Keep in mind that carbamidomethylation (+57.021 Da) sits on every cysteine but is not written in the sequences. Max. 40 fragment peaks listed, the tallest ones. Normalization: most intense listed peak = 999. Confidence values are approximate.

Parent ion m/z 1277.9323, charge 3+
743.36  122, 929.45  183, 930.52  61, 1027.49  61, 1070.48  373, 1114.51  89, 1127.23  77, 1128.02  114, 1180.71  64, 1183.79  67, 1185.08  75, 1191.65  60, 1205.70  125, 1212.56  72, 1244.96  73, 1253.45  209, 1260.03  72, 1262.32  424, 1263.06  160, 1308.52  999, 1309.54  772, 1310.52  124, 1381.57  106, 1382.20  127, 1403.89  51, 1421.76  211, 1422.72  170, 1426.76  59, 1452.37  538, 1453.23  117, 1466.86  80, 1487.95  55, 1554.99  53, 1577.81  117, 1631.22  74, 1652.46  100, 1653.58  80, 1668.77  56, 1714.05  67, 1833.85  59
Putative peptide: PSIDDSKPISWAEQVEQVEDGVLPPSSEQYDEEK isolated at M+1 (90%)
Modifications: none
Chemical formula: C166H252N40O64
Monoisotopic mass: 3829.7694 Da
Explained intensity: 60%
Observed mass: 3830.775 Da (M+1 peak)
Stretches of unproven order: P1-D5, S6-K7, P8-E13, V15-E19, G21-V22, S27-D31, E32-K34
Ion assignments:
1308.52 → y11
1309.54 → y11 isotope
1262.32 → b23^2+
1070.48 → b19^2+
1421.76 → y12
1422.72 → y12 isotope
1205.70 → b22^2+
743.36 → b7
1577.81 → y14
1128.02 → b20^2+
1652.46 → y29^2+
1114.51 → y9
1714.05 → b31^2+
1027.49 → y8
1426.76 → b13
1833.85 → b33-18^2+
1554.99 → b14

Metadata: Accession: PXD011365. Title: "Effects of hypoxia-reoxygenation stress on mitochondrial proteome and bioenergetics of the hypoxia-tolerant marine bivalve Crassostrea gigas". Taxon: Magallana gigas. The sample: material: gill mitochondria; extract: phosphoprotein-enriched mitochondrial proteins. Peptides were generated by digestion with trypsin. Low-resolution MS/MS; allow 0.5 m/z on fragment masses.